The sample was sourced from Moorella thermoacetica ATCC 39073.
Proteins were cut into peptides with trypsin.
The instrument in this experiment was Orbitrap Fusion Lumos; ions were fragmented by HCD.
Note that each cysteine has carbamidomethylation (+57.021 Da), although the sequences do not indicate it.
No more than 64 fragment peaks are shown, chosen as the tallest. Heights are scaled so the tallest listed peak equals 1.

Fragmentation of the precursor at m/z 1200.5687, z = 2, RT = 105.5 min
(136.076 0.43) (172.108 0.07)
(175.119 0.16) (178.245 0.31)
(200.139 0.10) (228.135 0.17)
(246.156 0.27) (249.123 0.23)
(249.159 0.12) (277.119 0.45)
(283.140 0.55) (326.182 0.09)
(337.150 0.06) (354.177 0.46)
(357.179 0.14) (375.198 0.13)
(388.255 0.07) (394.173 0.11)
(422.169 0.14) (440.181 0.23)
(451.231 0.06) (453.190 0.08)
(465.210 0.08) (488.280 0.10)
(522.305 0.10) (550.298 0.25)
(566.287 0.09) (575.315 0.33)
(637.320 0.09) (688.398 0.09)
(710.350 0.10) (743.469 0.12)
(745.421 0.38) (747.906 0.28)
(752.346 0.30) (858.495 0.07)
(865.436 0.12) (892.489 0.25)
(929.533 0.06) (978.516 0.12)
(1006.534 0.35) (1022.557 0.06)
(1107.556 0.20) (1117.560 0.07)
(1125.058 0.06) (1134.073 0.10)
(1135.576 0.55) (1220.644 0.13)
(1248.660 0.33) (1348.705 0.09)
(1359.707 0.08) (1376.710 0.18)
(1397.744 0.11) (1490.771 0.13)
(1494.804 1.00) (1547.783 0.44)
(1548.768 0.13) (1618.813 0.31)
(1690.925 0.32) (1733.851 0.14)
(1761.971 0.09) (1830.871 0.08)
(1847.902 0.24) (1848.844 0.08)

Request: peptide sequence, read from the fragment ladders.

The precursor at m/z 1200.5687, charge 2+, has a neutral mass of 2399.123 Da.

With water plus a proton (19.018) as the starting point, the y ladder from the C-terminus reads:
y1 175.119: +156.101 = R
y2 246.156: +71.037 = A
y3 375.198: +129.042 = E
y4 488.280: +113.082 = L/I
y5 575.315: +87.035 = S
y6 688.398: +113.083 = L/I
y7 745.421: +57.023 = G
y8 892.489: +147.068 = F
y9 1006.534: +114.045 = N
y10 1135.576: +129.042 = E
y11 1248.660: +113.084 = L/I
y12 1376.710: +128.050 = Q
y13 1490.771: +114.061 = N
y14 1547.783: +57.012 = G
y15 1618.813: +71.030 = A
y16 1733.851: +115.038 = D
y17 1847.902: +114.051 = N
Gap between the last y ion and the whole peptide (MH+): 552.23 = a stretch that the mass alone does not identify

We read the b series from the N-terminus, starting from a proton (1.007):
b2 277.119: +276.112 = a gap (could be E + F, in either order)
b3 440.181: +163.062 = Y

Given the precursor mass, the b ion at 440.181 and the y ion at 1847.902 break bonds that are 113.05 apart: L/I

Putting the steps together: [276.112]YLNDAGNQLENFGLSLEAR. This is not a full sequence. L stands for leucine or isoleucine, which have the same mass.

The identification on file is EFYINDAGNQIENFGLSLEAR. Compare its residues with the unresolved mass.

- EF: calculated 276.111, observed 276.112
The whole peptide comes to 2399.139 Da, against 2399.123 measured.

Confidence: 90%
Peak assignments: y1 (175.12), y2 (246.16), y3 (375.20), y4 (488.28), y5 (575.32), y6 (688.40), y7 (745.42), y8 (892.49), y9 (1006.53), y10 (1135.58), y11 (1248.66), y12 (1376.71), y13 (1490.77), y14 (1547.78), y15 (1618.81), y16 (1733.85), y17 (1847.90), b2 (277.12), b3 (440.18), y10-H2O (1117.56), y17-NH3 (1830.87), b3-H2O (422.17), a2 (249.12), imm Y (136.08)
Probably co-isolated: NLEPGQAPVPPEELADLLELQK (2+), giving b2 (228.14), b3 (357.18), y3 (388.26), b7 (710.35), y6 (743.47), y7 (858.50), y8 (929.53), y13 (1494.80), y15 (1690.93), y16 (1761.97)